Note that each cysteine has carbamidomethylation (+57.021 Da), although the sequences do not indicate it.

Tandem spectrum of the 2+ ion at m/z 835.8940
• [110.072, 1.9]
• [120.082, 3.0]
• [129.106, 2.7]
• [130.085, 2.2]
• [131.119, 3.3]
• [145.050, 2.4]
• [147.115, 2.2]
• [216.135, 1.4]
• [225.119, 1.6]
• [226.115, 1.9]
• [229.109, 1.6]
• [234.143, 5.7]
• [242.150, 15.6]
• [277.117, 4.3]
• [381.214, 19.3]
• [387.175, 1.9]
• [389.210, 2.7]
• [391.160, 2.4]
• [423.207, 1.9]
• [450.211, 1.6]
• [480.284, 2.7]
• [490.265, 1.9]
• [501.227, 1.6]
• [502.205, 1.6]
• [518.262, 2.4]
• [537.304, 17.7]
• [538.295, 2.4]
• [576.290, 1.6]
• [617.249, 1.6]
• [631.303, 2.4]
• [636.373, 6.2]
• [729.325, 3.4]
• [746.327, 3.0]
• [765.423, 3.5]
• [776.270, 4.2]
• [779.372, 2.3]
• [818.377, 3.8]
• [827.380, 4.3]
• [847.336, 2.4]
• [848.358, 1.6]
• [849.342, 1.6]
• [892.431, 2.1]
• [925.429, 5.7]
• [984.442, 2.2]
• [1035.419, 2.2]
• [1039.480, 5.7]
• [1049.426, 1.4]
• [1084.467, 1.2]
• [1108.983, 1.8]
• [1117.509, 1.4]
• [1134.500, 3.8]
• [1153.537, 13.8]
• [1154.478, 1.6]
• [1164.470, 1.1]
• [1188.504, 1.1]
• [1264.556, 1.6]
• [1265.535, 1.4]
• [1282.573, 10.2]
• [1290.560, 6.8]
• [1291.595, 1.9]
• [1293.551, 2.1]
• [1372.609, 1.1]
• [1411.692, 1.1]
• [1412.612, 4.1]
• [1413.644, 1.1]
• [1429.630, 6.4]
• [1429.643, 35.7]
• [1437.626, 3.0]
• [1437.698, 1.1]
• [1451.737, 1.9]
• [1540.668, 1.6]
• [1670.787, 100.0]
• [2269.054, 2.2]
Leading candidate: IQFENNCEVGVFSK
Match probability: 99%
Alternative assignments: none in contention
Mods: only the fixed ones
Chemical formula: C73H111N19O24S
Monoisotopic mass: 1669.7770 Da
Precursor error: -2.1 ppm
Measured neutral mass: 1669.773 Da
Peak identities: 120.082 immonium F, 130.085 y1-NH3, 147.115 y1, 216.135 y2-H2O, 234.143 y2, 242.150 b2, 277.117 internal FE, 381.214 y3, 391.160 internal FEN, 480.284 y4, 490.265 a4, 501.227 b4-NH3, 518.262 b4, 537.304 y5, 636.373 y6, 729.325 b6-NH3, 765.423 y7, 827.380 parent-NH3++, 925.429 y8, 1035.419 b8, 1039.480 y9, 1134.500 b9, 1153.537 y10, 1264.556 y11-H2O, 1265.535 y11-NH3, 1282.573 y11, 1290.560 b11, 1412.612 y12-NH3, 1429.643 y12, 1437.626 b12, 1540.668 y13-NH3, 1670.787 parent

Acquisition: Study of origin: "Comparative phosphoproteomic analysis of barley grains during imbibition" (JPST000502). The sample: organism: Hordeum vulgare; strain: Golden Promise; material: embryo; extract: phosphopeptide enrichment (HAMMOC, titania). Enzyme used for proteolysis: trypsin. Instrument used: TripleTOF 5600.